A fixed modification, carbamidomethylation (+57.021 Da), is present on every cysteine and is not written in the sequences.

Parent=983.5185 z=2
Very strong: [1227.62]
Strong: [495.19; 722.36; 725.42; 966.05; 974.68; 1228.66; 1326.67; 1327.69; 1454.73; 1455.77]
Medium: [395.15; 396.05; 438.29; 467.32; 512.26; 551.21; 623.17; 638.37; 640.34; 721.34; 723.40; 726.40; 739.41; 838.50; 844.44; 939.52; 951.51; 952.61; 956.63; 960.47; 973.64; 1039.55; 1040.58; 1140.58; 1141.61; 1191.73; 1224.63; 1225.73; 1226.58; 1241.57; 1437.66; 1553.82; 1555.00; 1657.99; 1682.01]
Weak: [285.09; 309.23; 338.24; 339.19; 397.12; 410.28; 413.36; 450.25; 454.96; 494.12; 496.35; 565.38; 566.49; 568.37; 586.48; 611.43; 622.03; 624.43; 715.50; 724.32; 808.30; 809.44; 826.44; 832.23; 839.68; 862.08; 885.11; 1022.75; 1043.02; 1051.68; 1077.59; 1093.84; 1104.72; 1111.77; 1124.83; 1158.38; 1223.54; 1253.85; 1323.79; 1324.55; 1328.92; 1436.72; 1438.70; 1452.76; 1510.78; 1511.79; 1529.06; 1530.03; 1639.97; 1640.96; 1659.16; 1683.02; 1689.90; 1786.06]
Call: QGVQVQVSTSNISSLEGAR[+6.0201]
Confidence: 0.99
Mods: a heavy SILAC label on R19; Monoisotopic mass: 1965.0223 Da; Explained intensity: 77%; Backbone bonds with an ion: 14 of 18; Organism: Homo sapiens; Order not fixed by the main ion series: Q1-V3, G17-R19
Fragment assignments:
ion	m/z
y12	1227.62
precursor-H2O++	974.68
y13	1326.67
y14	1454.73
y12 iso1	1228.66
y7	725.42
b7-NH3	722.36
y14 iso1	1455.77
y13 iso1	1327.69
b5-NH3	495.19
y9	952.61
b12-NH3	1224.63
y10	1039.55
b4-NH3	396.05
y11	1140.58
y15	1553.82
y8	838.50
b7-H2O	721.34
y11 iso1	1141.61
b12-NH3 iso1	1225.73
b7-NH3 iso1	723.40
y6	638.37
y4	438.29
b7	739.41
y7 iso1	726.40
y15 iso1	1555.00
b6-NH3	623.17
b5	512.26
y10 iso1	1040.58
b16	1657.99
b12	1241.57
b4-H2O	395.15
y14-NH3	1437.66
y5	551.21
b6	640.34
y16	1682.01
b12-H2O	1223.54
b5-NH3 iso1	496.35
y3	309.23
b8	826.44
y8 iso1	839.68
y16 iso1	1683.02
b4-NH3 iso1	397.12
b8-NH3	809.44
b16 iso1	1659.16
b15-NH3	1511.79
b15-H2O	1510.78
y14-H2O	1436.72
b4	413.36
b16-NH3	1640.96
b3	285.09
y14-NH3 iso1	1438.70
b16-H2O	1639.97

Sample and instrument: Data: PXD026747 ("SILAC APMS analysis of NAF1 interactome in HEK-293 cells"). The sample originates from Homo sapiens. Protease used: trypsin. Data were collected on LTQ Orbitrap Elite. Fragments were measured at unit resolution, so match them within 0.5 m/z.